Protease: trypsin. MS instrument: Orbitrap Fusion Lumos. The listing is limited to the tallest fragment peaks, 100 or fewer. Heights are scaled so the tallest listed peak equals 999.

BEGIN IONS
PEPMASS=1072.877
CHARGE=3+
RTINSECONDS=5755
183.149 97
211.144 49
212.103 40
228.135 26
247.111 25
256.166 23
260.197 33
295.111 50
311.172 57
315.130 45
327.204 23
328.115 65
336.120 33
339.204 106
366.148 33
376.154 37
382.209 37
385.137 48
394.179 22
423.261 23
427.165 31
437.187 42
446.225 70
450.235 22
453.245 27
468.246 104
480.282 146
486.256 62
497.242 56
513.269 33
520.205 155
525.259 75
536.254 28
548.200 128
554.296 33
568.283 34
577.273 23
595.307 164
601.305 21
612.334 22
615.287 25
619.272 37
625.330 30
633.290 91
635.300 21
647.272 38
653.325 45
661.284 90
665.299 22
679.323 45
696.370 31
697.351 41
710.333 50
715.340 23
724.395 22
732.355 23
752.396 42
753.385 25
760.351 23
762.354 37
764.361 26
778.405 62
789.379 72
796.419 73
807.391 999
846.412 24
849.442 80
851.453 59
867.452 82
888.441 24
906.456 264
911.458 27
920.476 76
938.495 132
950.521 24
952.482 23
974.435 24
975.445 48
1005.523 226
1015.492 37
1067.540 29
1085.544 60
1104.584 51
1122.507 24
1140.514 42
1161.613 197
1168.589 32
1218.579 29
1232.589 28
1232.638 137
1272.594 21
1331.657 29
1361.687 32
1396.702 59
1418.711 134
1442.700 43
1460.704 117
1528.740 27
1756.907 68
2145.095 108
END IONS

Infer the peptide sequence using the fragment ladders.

Precursor neutral mass is 3215.609 Da (m/z 1072.877, charge state 3+).

y series | from C-terminus | start H2O + H+ (19.018):
y2 260.197: +241.179 = a gap (could be K + L/I, in either order)
y3 423.261: +163.064 = Y
y4 480.282: +57.021 = G
y5 595.307: +115.025 = D
y6 710.333: +115.026 = D
y7 807.391: +97.058 = P
y8 906.456: +99.065 = V
y9 1005.523: +99.067 = V
y10 1104.584: +99.061 = V
y11 1161.613: +57.029 = G
y12 1232.638: +71.025 = A
y13 1361.687: +129.049 = E
y14 1418.711: +57.024 = G
y? 1756.907: +338.196 = a gap that this step does not resolve
Subtracting the last y ion from MH+: 1459.71 = a gap that this step does not resolve

The b series goes from the N-terminus, and its starting value is a proton (1.007):
b? 486.256: +485.249 = a gap that this step does not resolve
b? 697.351: +211.095 = a gap (could be N + P, in either order)
b? 796.419: +99.068 = V
b? 867.452: +71.033 = A
b? 938.495: +71.043 = A
b? 1085.544: +147.049 = F
b? 1232.589: +147.045 = M(+15.99)
b? 1331.657: +99.068 = V
b? 1460.704: +129.047 = E

Partial sequence: [485.249][211.095]VAAFM(ox)VE[338.196]GEAGVVVPDDGY[241.179].

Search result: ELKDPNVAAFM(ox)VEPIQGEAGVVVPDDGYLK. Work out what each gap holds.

485.249: ELKD, 485.249 by calculation
211.095: PN, 211.096 by calculation
338.196: PIQ, 338.195 by calculation
241.179: LK, 241.179 by calculation
The whole peptide comes to 3215.606 Da, against 3215.609 measured.

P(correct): 99%
Marked peaks: 183.149 -> PI-CO internal; 211.144 -> PI internal; 212.103 -> PN internal; 228.135 -> AGV internal; 247.111 -> M(ox)V internal; 256.166 -> GVV internal; 260.197 -> y2; 295.111 -> FM(ox) internal; 311.172 -> PNV internal; 315.130 -> QGE internal; 327.204 -> AGVV internal; 328.115 -> PDD internal; 336.120 -> DGY internal; 339.204 -> PIQ internal; 366.148 -> AFM(ox) internal; 376.154 -> M(ox)VE internal; 382.209 -> PNVA internal; 385.137 -> PDDG internal; 394.179 -> FM(ox)V internal; 423.261 -> y3; 437.187 -> AAFM(ox) internal; 453.245 -> PNVAA internal; 468.246 -> b4-H2O; 480.282 -> y4; 486.256 -> b4; 548.200 -> PDDGY internal; 595.307 -> y5; 661.284 -> PDDGYL internal; 697.351 -> b6; 710.333 -> y6; 778.405 -> b7-H2O; 789.379 -> y7-H2O; 796.419 -> b7; 807.391 -> y7; 849.442 -> b8-H2O; 867.452 -> b8; 888.441 -> y8-H2O; 906.456 -> y8; 920.476 -> b9-H2O; 938.495 -> b9; 1005.523 -> y9; 1067.540 -> b10-H2O; 1085.544 -> b10; 1104.584 -> y10; 1161.613 -> y11; 1168.589 -> b11-CH4SO; 1232.589 -> b11; 1232.638 -> y12; 1331.657 -> b12; 1361.687 -> y13; 1396.702 -> b13-CH4SO; 1418.711 -> y14; 1442.700 -> b13-H2O; 1460.704 -> b13; 1528.740 -> y15-H2O; 1756.907 -> y17